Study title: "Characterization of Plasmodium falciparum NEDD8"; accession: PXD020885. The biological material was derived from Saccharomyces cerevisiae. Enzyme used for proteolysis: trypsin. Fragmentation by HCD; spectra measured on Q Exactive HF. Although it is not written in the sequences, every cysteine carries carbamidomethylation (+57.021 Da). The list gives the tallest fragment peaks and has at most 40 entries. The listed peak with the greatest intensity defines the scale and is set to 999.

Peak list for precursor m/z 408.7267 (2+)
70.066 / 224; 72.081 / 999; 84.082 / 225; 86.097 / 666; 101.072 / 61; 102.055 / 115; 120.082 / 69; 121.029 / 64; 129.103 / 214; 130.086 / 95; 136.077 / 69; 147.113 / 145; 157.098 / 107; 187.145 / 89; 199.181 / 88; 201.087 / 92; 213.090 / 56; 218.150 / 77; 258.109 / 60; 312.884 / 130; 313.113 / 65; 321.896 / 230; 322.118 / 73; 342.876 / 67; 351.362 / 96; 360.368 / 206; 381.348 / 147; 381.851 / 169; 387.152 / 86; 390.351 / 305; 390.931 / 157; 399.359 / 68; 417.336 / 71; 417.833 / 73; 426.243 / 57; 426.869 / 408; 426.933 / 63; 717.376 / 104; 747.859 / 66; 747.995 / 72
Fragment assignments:
147.113: y1
218.150: y2
717.376: y7
157.098: b2
130.086: y1-NH3
129.103: a2
258.109: internal GEA
387.152: internal GEAE
72.081: imm. V
84.082: imm. K-NH3
86.097: imm. L/I
102.055: imm. E
Best candidate: VGEAEIAK [98%]
PTMs: none | Molecular formula: C35H61N9O13 | Calculated mass: 815.4389 Da | Precursor error: -0.0 ppm | Protein: Acetyl-coenzyme A synthetase 2 (ACS2, P52910) | Measured neutral mass: 815.439 Da